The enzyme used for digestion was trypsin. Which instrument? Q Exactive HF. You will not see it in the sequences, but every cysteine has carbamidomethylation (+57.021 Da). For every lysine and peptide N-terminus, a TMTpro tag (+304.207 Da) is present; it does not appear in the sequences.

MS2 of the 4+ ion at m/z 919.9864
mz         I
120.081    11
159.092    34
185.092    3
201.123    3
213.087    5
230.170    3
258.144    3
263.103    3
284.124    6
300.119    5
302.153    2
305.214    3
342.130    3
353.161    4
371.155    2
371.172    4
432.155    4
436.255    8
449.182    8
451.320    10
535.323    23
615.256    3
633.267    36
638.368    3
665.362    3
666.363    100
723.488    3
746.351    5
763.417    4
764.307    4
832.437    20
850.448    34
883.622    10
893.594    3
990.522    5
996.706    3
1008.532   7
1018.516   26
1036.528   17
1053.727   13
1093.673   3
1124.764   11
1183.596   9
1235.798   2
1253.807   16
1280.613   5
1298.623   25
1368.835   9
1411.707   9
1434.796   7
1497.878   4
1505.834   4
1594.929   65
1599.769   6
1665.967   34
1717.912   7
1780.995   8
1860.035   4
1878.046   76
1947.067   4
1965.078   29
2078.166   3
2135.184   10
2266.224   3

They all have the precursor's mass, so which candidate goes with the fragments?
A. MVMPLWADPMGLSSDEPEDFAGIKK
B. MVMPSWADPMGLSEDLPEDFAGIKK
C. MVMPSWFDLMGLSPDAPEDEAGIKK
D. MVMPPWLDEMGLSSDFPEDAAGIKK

Option C: MVMPSWFDLMGLSPDAPEDEAGIKK. Count of matched b and y ions: 9 for A, 11 for B, 26 for C and 9 for D.

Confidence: secure, 99%
Ions assigned: 666.363: b3 | 1878.046: y12 | 1594.929: y9 | 633.267: int PSWFD | 850.448: b5 | 1665.967: y10 | 159.092: imm. W | 1965.078: y13 | 1018.516: b6-H2O | 1298.623: b8 | 535.323: b2 | 832.437: b5-H2O | 1036.528: b6 | 1253.807: y6 | 1053.727: y4 | 1124.764: y5 | 120.081: imm. F | 883.622: y2 | 2135.184: y15 | 451.320: y1 | 1368.835: y7 | 1411.707: b9 | 1183.596: b7 | 436.255: b1 | 449.182: int WFD | 1780.995: y11 | 1008.532: a6 | 284.124: int PDA | 1599.769: b11 | 213.087: int PD | 300.119: int SPD | 746.351: int PSWFDL | 1280.613: b8-H2O | 1860.035: y12-H2O | 353.161: int PSW-H2O | 763.417: b4 | 371.172: int PSW | 1947.067: y13-H2O | 1497.878: y8 | 2078.166: y14 | 305.214: whole tag | 185.092: int PS | 258.144: int GLS | 638.368: a3 | 2266.224: y16 | 263.103: int FD | 996.706: y3 | 201.123: int LS | 342.130: int PED | 302.153: int LMG | 371.155: int SPDA | 1235.798: y6-H2O